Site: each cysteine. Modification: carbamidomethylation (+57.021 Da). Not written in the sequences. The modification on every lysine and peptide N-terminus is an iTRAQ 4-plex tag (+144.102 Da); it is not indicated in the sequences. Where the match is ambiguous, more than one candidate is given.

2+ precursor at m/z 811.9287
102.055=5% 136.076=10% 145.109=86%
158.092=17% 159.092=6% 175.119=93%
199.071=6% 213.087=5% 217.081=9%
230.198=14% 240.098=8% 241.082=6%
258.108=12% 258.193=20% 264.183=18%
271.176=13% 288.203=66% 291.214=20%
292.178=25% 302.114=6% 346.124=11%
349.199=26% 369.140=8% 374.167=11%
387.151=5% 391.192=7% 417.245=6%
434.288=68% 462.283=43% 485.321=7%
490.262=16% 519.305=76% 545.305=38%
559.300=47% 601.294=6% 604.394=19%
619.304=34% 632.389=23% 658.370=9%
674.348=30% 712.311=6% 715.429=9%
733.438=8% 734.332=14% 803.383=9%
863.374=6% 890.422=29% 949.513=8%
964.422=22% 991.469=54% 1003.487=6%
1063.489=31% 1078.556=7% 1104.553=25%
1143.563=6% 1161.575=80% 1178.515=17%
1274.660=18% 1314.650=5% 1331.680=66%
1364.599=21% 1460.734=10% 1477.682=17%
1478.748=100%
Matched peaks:
175.119 y(1) +R
288.203 y(2) +I
417.245 y(3) +E
545.305 y(4) +Q
674.348 y(5) +E
803.383 y(6) +E
890.422 y(7) +S
991.469 y(8) +T
1104.553 y(9) +L
1161.575 y(10) +G
1274.660 y(11) +L
1331.680 y(12) +G
292.178 b(1) +F
349.199 b(2) +G
462.283 b(3) +L
519.305 b(4) +G
632.389 b(5) +L
733.438 b(6) +T
949.513 b(8) +SE
1078.556 b(9) +E
158.092 y(1)-NH3
271.176 y(2)-NH3
1143.563 y(10)-H2O
1314.650 y(12)-NH3
715.429 b(6)-H2O
264.183 a(1)
434.288 a(3)
604.394 a(5)
199.071 int. SE-H2O
217.081 int. SE
240.098 int. EQ-H2O
258.108 int. EQ
346.124 int. SEE
369.140 int. EEQ-H2O
387.151 int. EEQ
102.055 Imm-E
145.109 cleaved tag
Possible sequences:
  FGLGLTSEEQEIR [0.99]
PTMs: only the fixed ones; Cleavages seen: 12 of 12; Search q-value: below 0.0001; Protein match: Probable cation-transporting ATPase 13A4 (Atp13a4, Q5XF90); Position in protein: 167-179; Species: Mus musculus; Neutral mass: 1621.843 Da

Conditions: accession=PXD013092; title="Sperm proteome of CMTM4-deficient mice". Sample: Mus musculus. Proteolytic enzyme: trypsin. Mass spectrometer used: Q Exactive.